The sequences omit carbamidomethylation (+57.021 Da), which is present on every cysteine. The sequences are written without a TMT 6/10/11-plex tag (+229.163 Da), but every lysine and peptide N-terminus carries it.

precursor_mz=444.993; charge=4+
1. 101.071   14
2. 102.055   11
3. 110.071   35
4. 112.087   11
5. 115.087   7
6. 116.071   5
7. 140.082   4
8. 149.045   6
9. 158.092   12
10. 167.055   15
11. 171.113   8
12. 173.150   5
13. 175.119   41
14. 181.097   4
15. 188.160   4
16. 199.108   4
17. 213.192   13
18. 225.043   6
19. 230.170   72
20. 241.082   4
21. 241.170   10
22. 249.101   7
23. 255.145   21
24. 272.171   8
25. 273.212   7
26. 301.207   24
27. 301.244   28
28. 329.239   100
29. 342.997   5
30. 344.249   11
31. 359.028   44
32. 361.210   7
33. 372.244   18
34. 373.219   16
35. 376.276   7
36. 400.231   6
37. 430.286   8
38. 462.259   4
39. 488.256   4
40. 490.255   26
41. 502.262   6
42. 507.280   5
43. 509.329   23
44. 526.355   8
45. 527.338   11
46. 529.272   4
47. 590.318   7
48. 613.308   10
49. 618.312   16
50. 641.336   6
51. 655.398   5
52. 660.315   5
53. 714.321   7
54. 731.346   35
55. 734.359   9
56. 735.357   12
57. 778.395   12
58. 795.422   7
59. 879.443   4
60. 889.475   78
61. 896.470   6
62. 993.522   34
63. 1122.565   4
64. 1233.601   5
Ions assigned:
y1 +R: 175.119
y3 +PT: 373.219
y4 +E: 502.262
y6 +HR: 795.422
y7 +T: 896.470
y8 +P: 993.522
y9 +E: 1122.565
b1 +V: 329.239
b3 +PT: 527.338
b4 +Q: 655.398
y1-NH3: 158.092
y5-NH3: 641.336
y6-NH3: 778.395
y7-NH3: 879.443
y8-H2O^2: 488.256
y10-NH3: 1233.601
b3-H2O: 509.329
a1: 301.244
imm. Q: 101.071
imm. E: 102.055
imm. H: 110.071
imm. R-NH3: 112.087
tag ion: 230.170
Best match: VPTQEPTHREPTR
Certainty: high
Mods: only the fixed ones; Formula: C73[13C]4H126N23[15N]O24; Calculated monoisotopic mass: 1775.9481 Da; From protein: KN motif and ankyrin repeat domain-containing protein 2 (KANK2, Q63ZY3); Protein positions: 447-459; Species: Homo sapiens; Precursor neutral mass: 1775.943 Da; Stretches of unproven order: P2-T3, H8-R9, P11-T12

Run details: organism=Homo sapiens. Proteins were digested with trypsin. Which instrument? Q Exactive HF-X. Fragment peaks have been charge-reduced to 1+ wherever their charge could be determined.